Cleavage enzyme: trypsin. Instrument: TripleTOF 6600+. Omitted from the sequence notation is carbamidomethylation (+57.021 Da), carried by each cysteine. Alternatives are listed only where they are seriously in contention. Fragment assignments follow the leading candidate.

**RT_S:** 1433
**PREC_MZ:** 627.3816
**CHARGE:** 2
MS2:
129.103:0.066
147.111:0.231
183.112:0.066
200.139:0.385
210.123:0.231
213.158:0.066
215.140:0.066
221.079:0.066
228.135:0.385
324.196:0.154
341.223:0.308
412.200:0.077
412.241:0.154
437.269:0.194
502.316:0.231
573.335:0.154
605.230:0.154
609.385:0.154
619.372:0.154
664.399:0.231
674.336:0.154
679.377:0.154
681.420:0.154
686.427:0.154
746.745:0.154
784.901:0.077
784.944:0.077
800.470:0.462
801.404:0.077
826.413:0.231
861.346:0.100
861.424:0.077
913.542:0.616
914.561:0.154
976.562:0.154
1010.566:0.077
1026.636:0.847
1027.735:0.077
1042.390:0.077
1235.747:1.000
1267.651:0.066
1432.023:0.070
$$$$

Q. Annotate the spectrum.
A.
  147.111 y1
  573.335 y6
  686.427 y7
  800.470 y8
  913.542 y9
  1026.636 y10
  228.135 b2
  341.223 b3
  681.420 b6
  129.103 y1-18
  210.123 b2-18
  324.196 b3-17
  437.269 b4-17
  664.399 b6-17
  976.562 b10-18
  200.139 a2
  213.158 VI internal

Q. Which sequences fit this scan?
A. QVILNLAGNAIK
Posterior probability: 0.99
Also possible: none close

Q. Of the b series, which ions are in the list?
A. b2, b3 and b6.

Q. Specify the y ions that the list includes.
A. y1, y6, y7, y8, y9 and y10.